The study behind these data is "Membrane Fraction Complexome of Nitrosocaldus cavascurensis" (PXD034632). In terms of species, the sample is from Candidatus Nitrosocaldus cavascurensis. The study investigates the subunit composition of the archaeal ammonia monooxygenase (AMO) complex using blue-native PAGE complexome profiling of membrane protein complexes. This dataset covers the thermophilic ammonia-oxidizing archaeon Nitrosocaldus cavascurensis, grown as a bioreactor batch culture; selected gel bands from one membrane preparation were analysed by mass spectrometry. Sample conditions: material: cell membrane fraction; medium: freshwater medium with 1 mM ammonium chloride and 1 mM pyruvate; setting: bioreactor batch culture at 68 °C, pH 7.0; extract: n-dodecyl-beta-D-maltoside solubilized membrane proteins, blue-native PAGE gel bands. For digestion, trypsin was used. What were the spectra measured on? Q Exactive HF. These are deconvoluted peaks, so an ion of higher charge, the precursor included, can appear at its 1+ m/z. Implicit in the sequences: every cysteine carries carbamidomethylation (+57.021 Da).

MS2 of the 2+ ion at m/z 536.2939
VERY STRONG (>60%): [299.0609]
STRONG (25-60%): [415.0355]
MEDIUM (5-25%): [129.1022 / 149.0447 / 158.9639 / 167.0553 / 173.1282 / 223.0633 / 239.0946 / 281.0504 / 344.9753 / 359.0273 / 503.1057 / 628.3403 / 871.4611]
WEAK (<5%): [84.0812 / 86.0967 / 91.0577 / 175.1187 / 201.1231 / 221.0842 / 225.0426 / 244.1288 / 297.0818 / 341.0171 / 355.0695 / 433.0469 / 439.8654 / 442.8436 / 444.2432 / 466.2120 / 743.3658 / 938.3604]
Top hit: SIKDPELNR (90%)
Molecular formula: C45H78N14O16
Theoretical neutral mass: 1070.5720 Da
Intensity explained: 15%
Bonds covered: 4 of 8
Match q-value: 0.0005
Residues whose order the peaks leave open: S1-I2, P5-N8
Explained peaks: 175.1187 y1; 628.3403 y5; 743.3658 y6; 871.4611 y7; 201.1231 b2; 444.2432 b4; 173.1282 a2; 84.0812 K-17 immonium; 86.0967 L/I immonium